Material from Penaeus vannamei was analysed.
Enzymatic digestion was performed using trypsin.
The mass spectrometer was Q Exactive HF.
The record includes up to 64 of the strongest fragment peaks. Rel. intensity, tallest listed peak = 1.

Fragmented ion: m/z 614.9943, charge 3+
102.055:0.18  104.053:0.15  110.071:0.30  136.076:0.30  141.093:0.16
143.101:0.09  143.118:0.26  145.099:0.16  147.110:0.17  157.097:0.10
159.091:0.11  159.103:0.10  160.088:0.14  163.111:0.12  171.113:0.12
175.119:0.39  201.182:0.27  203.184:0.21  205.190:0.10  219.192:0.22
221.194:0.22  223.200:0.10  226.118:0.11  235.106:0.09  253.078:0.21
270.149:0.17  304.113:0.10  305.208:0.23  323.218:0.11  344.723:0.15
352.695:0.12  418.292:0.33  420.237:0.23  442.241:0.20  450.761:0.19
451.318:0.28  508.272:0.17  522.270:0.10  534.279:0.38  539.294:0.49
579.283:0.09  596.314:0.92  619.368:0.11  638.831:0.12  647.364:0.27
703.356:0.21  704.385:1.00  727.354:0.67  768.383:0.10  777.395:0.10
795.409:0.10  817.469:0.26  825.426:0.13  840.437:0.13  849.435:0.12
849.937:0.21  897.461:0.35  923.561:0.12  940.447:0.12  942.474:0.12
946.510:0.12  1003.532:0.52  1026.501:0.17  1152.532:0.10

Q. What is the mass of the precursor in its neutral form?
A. Neutral mass = 3 × (m/z − 1.00728) = 1841.961 Da.

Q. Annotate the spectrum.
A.
ion	m/z
y1	175.119
y4	442.241
y5	539.294
y5(2+)	270.149
y6	596.314
y7	727.354
y8	840.437
y9	897.461
y10	1026.501
b1	420.237
b3	534.279
b4	647.364
b5	704.385
b6	817.469
b7	946.510
b8	1003.532
y5-17	522.270
y6-17	579.283
a4	619.368
int GI-28	143.118
int GI	171.113
imm. M	104.053

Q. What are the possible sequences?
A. (itraq8)-DGGIGIQ(deam)GIMGPP(ox)GPR [0.90] / (itraq8)-DGGIGIQ(deam)GIMGPPGP(ox)R [0.05]
The peaks do not settle the modification site.

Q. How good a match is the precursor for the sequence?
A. We calculate m/z 614.9944, so the error is -0.1 ppm.

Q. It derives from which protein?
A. Fibril-forming collagen alpha chain-like (C7M84_006818, A0A423TE44), residues 1370 to 1385.

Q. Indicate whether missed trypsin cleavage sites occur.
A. No, none.